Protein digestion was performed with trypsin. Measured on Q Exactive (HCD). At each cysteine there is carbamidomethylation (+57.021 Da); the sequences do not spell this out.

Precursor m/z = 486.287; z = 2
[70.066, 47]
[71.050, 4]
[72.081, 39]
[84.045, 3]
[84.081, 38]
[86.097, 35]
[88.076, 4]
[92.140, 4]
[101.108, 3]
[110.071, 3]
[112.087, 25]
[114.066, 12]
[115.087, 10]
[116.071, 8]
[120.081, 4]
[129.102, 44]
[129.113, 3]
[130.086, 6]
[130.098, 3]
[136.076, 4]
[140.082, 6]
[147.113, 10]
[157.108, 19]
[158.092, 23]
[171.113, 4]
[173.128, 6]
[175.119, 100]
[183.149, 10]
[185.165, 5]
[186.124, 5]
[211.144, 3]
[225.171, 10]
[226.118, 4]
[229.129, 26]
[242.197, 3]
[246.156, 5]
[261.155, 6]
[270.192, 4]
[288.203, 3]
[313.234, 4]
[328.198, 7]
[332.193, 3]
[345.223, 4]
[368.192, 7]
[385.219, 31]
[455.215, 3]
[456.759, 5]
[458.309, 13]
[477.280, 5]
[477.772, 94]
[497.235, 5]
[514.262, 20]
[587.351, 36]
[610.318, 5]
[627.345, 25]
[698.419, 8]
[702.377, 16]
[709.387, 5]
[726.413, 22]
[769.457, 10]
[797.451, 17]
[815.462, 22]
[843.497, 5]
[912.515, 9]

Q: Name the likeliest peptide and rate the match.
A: RLDEIVAR (prob. 99%)

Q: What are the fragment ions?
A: immonium V 72.081; immonium E-H2O 84.045; immonium L/I 86.097; immonium R-NH3 112.087; a1 129.113; y1-H2O 157.108; y1-NH3 158.092; int(VA) 171.113; y1 175.119; y2-NH3 229.129; a2 242.197; y2 246.156; b2 270.192; y3-NH3 328.198; y3 345.223; b3-NH3 368.192; b3 385.219; y4 458.309; parent-H2O^2 477.280; parent-NH3^2 477.772; b4-NH3 497.235; b4 514.262; y5 587.351; b5-NH3 610.318; b5 627.345; a6 698.419; y6 702.377; b6-NH3 709.387; b6 726.413; a7 769.457; b7 797.451; y7 815.462